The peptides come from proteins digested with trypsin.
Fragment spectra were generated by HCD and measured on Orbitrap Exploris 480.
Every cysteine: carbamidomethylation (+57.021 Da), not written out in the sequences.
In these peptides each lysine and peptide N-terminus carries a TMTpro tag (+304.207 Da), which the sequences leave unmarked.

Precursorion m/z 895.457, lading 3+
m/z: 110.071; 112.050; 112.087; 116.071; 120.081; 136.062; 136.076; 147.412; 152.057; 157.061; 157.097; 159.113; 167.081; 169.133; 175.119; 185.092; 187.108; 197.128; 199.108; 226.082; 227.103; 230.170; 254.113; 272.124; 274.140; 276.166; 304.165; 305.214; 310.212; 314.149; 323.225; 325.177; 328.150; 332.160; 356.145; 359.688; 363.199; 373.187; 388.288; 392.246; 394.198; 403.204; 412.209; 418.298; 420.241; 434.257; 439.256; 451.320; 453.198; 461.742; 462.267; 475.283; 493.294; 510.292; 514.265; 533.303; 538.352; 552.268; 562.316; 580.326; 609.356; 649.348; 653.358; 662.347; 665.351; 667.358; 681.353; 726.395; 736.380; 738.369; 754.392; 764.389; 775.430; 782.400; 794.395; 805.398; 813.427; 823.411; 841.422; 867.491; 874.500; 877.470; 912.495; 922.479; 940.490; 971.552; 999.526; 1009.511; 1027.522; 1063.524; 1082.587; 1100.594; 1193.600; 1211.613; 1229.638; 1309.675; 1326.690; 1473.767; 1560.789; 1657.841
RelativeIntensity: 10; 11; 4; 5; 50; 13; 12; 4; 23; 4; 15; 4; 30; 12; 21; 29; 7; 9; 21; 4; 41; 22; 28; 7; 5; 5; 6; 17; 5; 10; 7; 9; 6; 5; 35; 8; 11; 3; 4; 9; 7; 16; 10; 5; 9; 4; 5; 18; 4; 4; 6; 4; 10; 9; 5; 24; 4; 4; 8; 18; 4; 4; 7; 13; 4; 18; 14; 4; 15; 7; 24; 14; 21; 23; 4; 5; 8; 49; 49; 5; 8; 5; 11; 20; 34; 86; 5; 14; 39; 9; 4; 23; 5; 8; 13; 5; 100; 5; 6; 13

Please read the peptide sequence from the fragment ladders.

Given a precursor m/z of 895.457 and a charge of 3+, the neutral mass equals 2683.349 Da.

Start at 19.018 (water plus a proton) and follow the y series from the C-terminus:
y1 175.119: +156.101 = R
y2 276.166: +101.047 = T
y3 363.199: +87.033 = S
y4 462.267: +99.068 = V
y5 533.303: +71.036 = A
y6 662.347: +129.044 = E
y7 775.430: +113.083 = L/I
y8 874.500: +99.070 = V
y9 971.552: +97.052 = P
y10 1100.594: +129.042 = E
y11 1229.638: +129.044 = E
y12 1326.690: +97.052 = P
y13 1473.767: +147.077 = F
y14 1560.789: +87.022 = S
y15 1657.841: +97.052 = P
Between the last y ion and the whole peptide (MH+): 1026.52 = residues not identified by this step

b ions in order from the N-terminus, measured from a proton (1.007):
b1 392.246: +391.239 = S with the terminal +304.21
b2 493.294: +101.048 = T
b3 580.326: +87.032 = S
b4 667.358: +87.032 = S
b5 754.392: +87.034 = S
b6 841.422: +87.030 = S
b7 940.490: +99.068 = V
b8 1027.522: +87.032 = S
b10 1211.613: +184.091 = possibly P + S (order not shown)

Match = STSSSSVSPSFPEEPVLEAVSTR, mass (calc.) = 2683.351 Da. Telling L from I takes more than these masses.

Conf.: almost certain
What each peak is:
immonium R-NH3: 112.087
immonium F: 120.081
internal SP-CO: 157.097
internal SV-CO: 159.113
internal SP-H2O: 167.081
internal PV-CO: 169.133
y1: 175.119
internal SP: 185.092
internal SV: 187.108
internal PV: 197.128
internal PE-CO: 199.108
internal PE: 227.103
internal SPS-H2O: 254.113
internal SPS: 272.124
internal SSV: 274.140
y2: 276.166
intact tag: 305.214
internal PVL: 310.212
internal PSF-H2O: 314.149
internal PSF: 332.160
internal PEE: 356.145
y3: 363.199
b1: 392.246
internal EPVL: 439.256
internal PEEP: 453.198
y4: 462.267
b2-H2O: 475.283
b2: 493.294
internal PVLEA: 510.292
y5: 533.303
internal PEEPV: 552.268
b3-H2O: 562.316
b3: 580.326
internal PVLEAV: 609.356
b4-H2O: 649.348
y6: 662.347
internal PEEPVL: 665.351
b4: 667.358
a5: 726.395
b5-H2O: 736.380
b5: 754.392
y7: 775.430
a6: 813.427
b6-H2O: 823.411
b6: 841.422
y8: 874.500
a7: 912.495
y17 2+: 922.479
b7: 940.490
y9: 971.552
a8: 999.526
y19 2+: 1009.511
b8: 1027.522
y10-H2O: 1082.587
y10: 1100.594
b10-H2O: 1193.600
b10: 1211.613
y11: 1229.638
y12-NH3: 1309.675
y12: 1326.690
y13: 1473.767
y14: 1560.789
y15: 1657.841